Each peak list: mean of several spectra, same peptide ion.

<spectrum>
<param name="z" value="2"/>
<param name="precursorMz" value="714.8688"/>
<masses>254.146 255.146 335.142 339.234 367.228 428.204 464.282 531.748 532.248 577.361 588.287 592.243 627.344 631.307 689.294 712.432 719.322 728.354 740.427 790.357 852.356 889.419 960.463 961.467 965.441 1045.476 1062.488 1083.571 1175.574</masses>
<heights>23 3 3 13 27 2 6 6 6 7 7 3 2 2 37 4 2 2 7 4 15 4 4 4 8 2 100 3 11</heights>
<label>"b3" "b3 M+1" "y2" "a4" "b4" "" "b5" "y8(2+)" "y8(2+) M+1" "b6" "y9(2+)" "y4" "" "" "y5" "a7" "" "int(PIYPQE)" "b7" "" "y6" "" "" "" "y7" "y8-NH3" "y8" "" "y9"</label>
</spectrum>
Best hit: PGVLPIYPQEC[+57.0215]R [0.99]
PTMs: carbamidomethylation on C11
Elemental formula: C64H101N17O18S
Explained intensity: 91%

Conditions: Sample: Zea mays. Fragmentation used: CID.